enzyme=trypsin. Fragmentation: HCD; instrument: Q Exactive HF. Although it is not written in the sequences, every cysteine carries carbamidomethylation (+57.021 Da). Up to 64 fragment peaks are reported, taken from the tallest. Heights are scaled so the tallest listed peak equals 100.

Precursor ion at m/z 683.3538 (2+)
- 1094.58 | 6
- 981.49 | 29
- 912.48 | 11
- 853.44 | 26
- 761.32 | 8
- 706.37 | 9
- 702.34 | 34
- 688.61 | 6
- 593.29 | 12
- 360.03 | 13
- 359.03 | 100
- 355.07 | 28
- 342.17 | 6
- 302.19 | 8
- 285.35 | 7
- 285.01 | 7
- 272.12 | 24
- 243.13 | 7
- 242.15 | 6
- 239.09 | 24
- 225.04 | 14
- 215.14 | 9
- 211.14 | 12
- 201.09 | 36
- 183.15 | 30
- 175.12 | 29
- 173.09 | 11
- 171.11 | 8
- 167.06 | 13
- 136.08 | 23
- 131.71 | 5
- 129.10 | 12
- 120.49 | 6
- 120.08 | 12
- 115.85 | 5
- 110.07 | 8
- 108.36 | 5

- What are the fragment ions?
  - y1 +R, 175.12
- y5, 593.29
- y6 +L, 706.37
- y7 +F, 853.44
- y8 +Q, 981.49
- y9 +L, 1094.58
- b2 +AE, 201.09
- b3 +A, 272.12
- a2, 173.09
- Imm-F, 120.08

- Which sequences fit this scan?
  AEALQFLTSTER, 99%